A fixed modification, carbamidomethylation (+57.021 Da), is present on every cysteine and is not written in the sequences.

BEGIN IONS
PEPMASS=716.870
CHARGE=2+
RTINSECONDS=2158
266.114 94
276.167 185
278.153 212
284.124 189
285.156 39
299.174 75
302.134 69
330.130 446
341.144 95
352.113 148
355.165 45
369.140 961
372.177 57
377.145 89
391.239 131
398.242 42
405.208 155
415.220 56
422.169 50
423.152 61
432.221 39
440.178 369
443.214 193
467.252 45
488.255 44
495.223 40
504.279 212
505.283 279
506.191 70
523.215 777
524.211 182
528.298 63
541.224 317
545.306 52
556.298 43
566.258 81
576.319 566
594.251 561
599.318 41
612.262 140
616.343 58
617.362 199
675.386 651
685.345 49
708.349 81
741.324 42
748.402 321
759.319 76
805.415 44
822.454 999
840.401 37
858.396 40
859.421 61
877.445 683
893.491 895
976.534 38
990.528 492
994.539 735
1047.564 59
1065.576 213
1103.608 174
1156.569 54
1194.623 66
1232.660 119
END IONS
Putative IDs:
1. AEELLEMLVETR | secure
PTMs: none; Chemical formula: C61H105N15O22S; Calculated mass: 1431.7279 Da; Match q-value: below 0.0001; Order not fixed by the main ion series: A1-E2, T11-R12
Assigned peaks: y2 +TR 276.167, y3 +E 405.208, y4 +V 504.279, y5 +L 617.362, y6 +M 748.402, y7 +E 877.445, y8 +L 990.528, y9 +L 1103.608, y10 +E 1232.660, b3 +AEE 330.130, b4 +L 443.214, b5 +L 556.298, b6 +E 685.345, a3 302.134, a4 415.220, internal EEL 372.177

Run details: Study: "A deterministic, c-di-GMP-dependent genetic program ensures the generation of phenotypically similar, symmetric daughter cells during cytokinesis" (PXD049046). The sample analysed here came from Myxococcus xanthus. Experimental condition: material: cells; treatment: biotin 100 µM and cephalexin 35 µg/ml; time: 4 h; medium: 1% CTT liquid medium; extract: streptavidin enrichment of biotinylated proteins, on-bead tryptic digest. Digestion: trypsin. Measured on Orbitrap Exploris 480 (HCD).